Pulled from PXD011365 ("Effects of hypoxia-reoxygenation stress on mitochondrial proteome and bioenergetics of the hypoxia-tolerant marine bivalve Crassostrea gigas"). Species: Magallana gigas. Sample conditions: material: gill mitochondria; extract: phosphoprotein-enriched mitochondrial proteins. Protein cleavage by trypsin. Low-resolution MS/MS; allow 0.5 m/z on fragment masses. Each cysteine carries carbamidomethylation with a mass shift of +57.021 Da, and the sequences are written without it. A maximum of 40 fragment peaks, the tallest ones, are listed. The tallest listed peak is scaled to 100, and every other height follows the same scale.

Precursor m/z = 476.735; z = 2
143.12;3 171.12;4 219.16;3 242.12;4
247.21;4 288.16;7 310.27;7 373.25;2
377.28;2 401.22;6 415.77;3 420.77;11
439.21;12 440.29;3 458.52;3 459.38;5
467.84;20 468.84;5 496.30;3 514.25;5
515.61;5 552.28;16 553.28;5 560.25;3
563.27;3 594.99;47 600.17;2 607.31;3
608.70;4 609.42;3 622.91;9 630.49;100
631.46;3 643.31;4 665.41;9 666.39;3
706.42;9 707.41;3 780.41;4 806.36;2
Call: DGDLLEYK (99%)
PTMs: none
Formula: C42H65N9O16
Monoisotopic mass: 951.4549 Da
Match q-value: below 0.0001
Neutral mass: 951.455 Da
Fragment ions:
143.12;3 [?] 171.12;4 [?] 219.16;3 [?] 242.12;4 [?]
247.21;4 [?] 288.16;7 [b3] 310.27;7 [y2] 373.25;2 [?]
377.28;2 [?] 401.22;6 [b4] 415.77;3 [?] 420.77;11 [?]
439.21;12 [y3] 440.29;3 [y3+i] 458.52;3 [?] 459.38;5 [?]
467.84;20 [precursor-18^2] 468.84;5 [?] 496.30;3 [b5-18] 514.25;5 [b5]
515.61;5 [?] 552.28;16 [y4] 553.28;5 [y4+i] 560.25;3 [?]
563.27;3 [?] 594.99;47 [?] 600.17;2 [?] 607.31;3 [?]
608.70;4 [?] 609.42;3 [?] 622.91;9 [?] 630.49;100 [?]
631.46;3 [?] 643.31;4 [b6] 665.41;9 [y5] 666.39;3 [y5+i]
706.42;9 [?] 707.41;3 [?] 780.41;4 [y6] 806.36;2 [b7]